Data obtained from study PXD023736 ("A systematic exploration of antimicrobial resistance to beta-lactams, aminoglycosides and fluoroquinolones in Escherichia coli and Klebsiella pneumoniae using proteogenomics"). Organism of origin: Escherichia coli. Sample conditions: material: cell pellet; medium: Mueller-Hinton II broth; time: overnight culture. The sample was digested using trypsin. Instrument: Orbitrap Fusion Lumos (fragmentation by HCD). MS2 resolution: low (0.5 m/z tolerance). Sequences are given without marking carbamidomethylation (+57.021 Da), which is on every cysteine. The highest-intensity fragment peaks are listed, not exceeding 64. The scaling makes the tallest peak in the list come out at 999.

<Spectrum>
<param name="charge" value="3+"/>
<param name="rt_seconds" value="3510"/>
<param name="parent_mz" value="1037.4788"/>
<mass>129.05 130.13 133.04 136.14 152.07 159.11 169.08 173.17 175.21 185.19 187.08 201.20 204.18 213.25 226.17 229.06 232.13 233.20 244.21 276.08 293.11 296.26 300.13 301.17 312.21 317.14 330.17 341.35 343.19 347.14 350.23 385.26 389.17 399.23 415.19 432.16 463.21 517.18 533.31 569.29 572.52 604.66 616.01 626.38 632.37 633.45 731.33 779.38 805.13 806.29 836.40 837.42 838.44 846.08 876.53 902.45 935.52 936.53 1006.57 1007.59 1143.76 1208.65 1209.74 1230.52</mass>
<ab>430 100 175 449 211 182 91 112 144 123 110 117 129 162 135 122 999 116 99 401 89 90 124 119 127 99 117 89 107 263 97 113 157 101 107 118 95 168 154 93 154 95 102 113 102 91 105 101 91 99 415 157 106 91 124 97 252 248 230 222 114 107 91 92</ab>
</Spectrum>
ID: GVCDLADKYDALVMVDDSHAVGFVGEN(+0.98)GR (prob. 98%)
Molecular formula: C132H204N36O47S2; Calculated mass: 3109.4121 Da; Explained intensity: 49%; Cleavages seen: 17 of 28; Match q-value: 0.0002; Observed mass: 3109.415 Da; Residues the ladder does not order: G1-C3, L5-D7, K8-D10, L12-V13, M14-D17, G25-E26
Assigned peaks:
ion	m/z
a2	129.05
immonium Y	136.14
y1	175.21
y2	232.13
b3	317.14
y3-NH3	330.17
y3	347.14
b4	432.16
y5	533.31
b10²⁺	569.29
y11²⁺	572.52
y12²⁺	616.01
y6	632.37
b7	731.33
y7	779.38
y8	836.40
y8+i	837.42
y16²⁺	846.08
y9	935.52
y10	1006.57
y11	1143.76
b11	1208.65
b11+i	1209.74
y12	1230.52